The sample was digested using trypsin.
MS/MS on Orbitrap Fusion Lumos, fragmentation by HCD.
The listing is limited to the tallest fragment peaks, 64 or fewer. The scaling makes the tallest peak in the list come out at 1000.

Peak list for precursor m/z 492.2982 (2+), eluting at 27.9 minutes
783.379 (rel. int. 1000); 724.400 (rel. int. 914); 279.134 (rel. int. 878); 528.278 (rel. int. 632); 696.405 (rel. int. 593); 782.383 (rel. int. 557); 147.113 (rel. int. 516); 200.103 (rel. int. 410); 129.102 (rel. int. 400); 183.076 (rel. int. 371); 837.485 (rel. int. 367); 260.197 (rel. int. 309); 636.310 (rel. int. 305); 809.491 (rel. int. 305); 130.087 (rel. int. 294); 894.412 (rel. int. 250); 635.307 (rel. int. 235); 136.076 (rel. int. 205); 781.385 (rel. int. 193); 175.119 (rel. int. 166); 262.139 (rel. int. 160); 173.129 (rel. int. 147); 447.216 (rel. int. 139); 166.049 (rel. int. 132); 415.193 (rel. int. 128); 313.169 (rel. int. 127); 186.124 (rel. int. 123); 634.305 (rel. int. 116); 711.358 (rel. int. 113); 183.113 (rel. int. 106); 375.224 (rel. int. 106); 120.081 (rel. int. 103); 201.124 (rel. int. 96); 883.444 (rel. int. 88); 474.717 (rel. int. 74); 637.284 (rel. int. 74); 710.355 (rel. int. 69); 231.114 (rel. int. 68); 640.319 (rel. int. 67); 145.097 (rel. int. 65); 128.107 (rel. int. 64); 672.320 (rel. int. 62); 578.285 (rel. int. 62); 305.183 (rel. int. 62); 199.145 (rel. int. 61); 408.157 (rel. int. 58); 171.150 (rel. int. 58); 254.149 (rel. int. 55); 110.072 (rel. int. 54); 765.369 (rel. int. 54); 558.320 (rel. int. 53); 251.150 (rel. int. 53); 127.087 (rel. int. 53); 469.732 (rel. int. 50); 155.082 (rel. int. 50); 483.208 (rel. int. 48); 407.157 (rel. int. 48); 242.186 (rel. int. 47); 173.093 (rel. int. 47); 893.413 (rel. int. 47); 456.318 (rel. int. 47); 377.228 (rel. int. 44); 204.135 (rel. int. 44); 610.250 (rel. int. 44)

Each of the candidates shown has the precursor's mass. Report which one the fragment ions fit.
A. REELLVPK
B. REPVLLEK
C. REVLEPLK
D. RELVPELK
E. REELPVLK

Option E: REELPVLK. Matched b and y fragment ions: 5 for A, 2 for B, 4 for C, 4 for D and 8 for E.

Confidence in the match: very strong
Peaks accounted for: 724.400 -> b(6), 528.278 -> b(4), 696.405 -> a(6), 147.113 -> y(1), 129.102 -> y(1)-18, 837.485 -> b(7), 260.197 -> y(2), 809.491 -> a(7), 130.087 -> y(1)-17, 415.193 -> b(3), 313.169 -> b(5)^2+, 242.186 -> y(2)-18, 456.318 -> y(4)